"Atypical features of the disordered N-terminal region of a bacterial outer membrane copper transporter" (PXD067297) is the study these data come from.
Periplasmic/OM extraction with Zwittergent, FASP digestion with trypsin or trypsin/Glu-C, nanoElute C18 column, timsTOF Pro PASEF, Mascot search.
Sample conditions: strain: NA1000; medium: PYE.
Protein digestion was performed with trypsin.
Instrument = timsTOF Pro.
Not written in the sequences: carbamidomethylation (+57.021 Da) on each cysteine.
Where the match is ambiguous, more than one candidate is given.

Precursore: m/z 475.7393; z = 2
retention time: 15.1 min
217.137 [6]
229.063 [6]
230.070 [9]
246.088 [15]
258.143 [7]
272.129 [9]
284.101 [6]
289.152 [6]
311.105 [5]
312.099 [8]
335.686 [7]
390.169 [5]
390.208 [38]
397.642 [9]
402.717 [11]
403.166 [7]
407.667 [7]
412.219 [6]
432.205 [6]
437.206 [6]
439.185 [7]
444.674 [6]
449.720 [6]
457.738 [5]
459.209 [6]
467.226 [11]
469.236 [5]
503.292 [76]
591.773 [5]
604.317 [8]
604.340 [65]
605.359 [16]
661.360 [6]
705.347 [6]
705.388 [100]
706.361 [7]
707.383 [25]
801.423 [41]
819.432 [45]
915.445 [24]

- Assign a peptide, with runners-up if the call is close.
  MNTTITGGR
Match confidence: near certain, 99%

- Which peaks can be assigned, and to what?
  229.063 = b2-17, 246.088 = b2, 390.208 = y4, 467.226 = precursor-17^2, 503.292 = y5, 604.340 = y6, 705.388 = y7, 801.423 = y8-18, 819.432 = y8

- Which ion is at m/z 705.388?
  The annotation at m/z 705.388 is y7, which stands for the last 7 residues (TTITGGR), charge 1+.

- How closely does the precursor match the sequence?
  Error -1.1 ppm vs. calculated m/z 475.7398.

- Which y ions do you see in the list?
  y4, y5, y6, y7 and y8.

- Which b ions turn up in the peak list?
  b2.